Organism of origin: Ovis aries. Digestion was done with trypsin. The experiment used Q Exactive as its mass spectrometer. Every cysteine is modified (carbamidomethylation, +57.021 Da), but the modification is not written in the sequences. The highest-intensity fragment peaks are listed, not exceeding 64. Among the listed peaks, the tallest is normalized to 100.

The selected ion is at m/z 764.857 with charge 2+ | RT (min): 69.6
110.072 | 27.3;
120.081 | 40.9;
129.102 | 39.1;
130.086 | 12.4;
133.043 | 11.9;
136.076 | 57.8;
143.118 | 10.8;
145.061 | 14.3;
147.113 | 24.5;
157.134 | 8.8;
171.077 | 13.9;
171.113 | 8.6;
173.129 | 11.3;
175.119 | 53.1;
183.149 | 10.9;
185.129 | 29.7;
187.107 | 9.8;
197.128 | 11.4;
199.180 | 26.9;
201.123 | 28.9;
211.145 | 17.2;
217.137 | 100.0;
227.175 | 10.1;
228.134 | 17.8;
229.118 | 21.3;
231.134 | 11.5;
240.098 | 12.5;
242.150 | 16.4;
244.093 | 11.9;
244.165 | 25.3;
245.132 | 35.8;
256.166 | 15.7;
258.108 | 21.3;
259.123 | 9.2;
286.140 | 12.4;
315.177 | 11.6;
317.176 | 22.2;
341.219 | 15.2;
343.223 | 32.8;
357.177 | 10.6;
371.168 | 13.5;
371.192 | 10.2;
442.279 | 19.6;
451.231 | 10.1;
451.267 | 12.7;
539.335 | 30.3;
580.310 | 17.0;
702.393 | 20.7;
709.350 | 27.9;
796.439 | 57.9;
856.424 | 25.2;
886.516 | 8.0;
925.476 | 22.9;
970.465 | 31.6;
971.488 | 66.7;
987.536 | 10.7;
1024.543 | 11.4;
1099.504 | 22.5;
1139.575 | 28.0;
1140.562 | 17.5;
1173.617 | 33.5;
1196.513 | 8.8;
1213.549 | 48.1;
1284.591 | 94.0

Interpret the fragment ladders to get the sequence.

From precursor m/z 764.857 and charge 2+, the neutral mass comes to 1527.699 Da.

y fragments, read from the C-terminus, starting with one water and one proton (19.018):
y1 175.119: +156.101 = R
y3 451.267: +276.148 = possibly L/I + Y (order not shown)
y4 580.310: +129.043 = E
y5 709.350: +129.040 = E
y6 856.424: +147.074 = F
y7 970.465: +114.041 = N
y8 1099.504: +129.039 = E
y9 1213.549: +114.045 = N
y10 1284.591: +71.042 = A
Delta (MH+ - last y): 244.12 = possibly F + P, or L/I + M (order not shown)

Together the steps give [gap 244.12]ANENFEE[gap 276.148]R, with each open stretch written as its mass.

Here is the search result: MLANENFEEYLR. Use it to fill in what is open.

244.12 = ML (calculated 244.125)
276.148 = YL (calculated 276.147)
The peptide's calculated mass is 1527.703 Da.

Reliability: firm
Fragment ions: 120.081 (immonium F), 136.076 (immonium Y), 175.119 (y1), 217.137 (a2), 245.132 (b2), 451.267 (y3), 580.310 (y4), 709.350 (y5), 856.424 (y6), 970.465 (y7), 1099.504 (y8), 1196.513 (y9-NH3), 1213.549 (y9), 1284.591 (y10)